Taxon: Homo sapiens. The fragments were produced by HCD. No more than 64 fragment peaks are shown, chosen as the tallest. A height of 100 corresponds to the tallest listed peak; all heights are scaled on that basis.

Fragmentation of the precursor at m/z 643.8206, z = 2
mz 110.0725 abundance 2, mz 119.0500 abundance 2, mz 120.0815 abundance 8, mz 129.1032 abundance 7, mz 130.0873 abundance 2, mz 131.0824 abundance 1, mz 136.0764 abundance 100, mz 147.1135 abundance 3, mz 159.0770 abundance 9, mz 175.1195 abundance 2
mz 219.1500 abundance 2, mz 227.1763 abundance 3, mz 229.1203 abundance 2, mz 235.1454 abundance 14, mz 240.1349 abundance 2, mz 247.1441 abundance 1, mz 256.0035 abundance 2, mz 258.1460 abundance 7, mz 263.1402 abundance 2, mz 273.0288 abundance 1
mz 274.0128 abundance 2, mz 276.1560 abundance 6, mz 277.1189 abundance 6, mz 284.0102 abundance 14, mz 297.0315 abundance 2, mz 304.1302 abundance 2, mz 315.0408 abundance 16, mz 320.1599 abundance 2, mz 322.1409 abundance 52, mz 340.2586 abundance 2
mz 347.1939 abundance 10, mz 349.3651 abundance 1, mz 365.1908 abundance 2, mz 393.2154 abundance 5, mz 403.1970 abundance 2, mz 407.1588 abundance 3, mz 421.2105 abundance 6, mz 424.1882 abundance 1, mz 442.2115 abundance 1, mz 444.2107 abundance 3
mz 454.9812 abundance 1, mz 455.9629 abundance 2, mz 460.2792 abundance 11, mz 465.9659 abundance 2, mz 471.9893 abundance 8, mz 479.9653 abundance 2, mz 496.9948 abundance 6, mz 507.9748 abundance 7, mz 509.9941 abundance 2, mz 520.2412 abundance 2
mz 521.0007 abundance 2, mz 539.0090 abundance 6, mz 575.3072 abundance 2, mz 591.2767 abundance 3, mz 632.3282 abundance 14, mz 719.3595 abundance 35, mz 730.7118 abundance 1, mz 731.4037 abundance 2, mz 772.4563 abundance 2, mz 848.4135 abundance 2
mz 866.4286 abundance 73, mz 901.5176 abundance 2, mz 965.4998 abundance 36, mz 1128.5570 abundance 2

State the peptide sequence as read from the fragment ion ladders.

Given a precursor m/z of 643.8206 and a charge of 2+, the neutral mass equals 1285.627 Da.

y series, reading in from the C-terminus, initial value water plus a proton (19.018):
y1 147.1135: +128.0957 = K
y2 276.1560: +129.0425 = E
y3 347.1939: +71.0379 = A
y4 460.2792: +113.0853 = L/I
y5 575.3072: +115.0280 = D
y6 632.3282: +57.0210 = G
y7 719.3595: +87.0313 = S
y8 866.4286: +147.0691 = F
y9 965.4998: +99.0712 = V
y10 1128.5570: +163.0572 = Y
Last y -> MH+ (whole peptide): 158.08 = possibly A + S, or G + T

b series from the N-terminal end, starting value H+ (1.007):
b2 159.0770: +158.0697 = possibly A + S, or G + T
b3 322.1409: +163.0639 = Y
b4 421.2105: +99.0696 = V

What the steps support is {158.0697}YVFSGDLAEK; they leave the rest open. Leu and Ile weigh the same, so both are written L.

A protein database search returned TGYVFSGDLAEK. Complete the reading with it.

158.0697: TG, 158.069 by calculation
Whole peptide: calculated 1285.619 Da, measured 1285.627.

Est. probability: 99%
Annotation: 147.1135 = y1 +K, 276.1560 = y2 +E, 347.1939 = y3 +A, 460.2792 = y4 +L, 575.3072 = y5 +D, 632.3282 = y6 +G, 719.3595 = y7 +S, 866.4286 = y8 +F, 965.4998 = y9 +V, 1128.5570 = y10 +Y, 159.0770 = b2 +TG, 322.1409 = b3 +Y, 421.2105 = b4 +V, 129.1032 = y1-H2O, 130.0873 = y1-NH3, 258.1460 = y2-H2O, 848.4135 = y8-H2O, 304.1302 = b3-H2O, 403.1970 = b4-H2O, 131.0824 = a2, 393.2154 = a4, 219.1500 = internal VF-CO, 229.1203 = internal DL, 235.1454 = internal YV-CO, 247.1441 = internal VF, 263.1402 = internal YV, 320.1599 = internal GYV, 407.1588 = internal FSGD, 120.0815 = imm. F, 136.0764 = imm. Y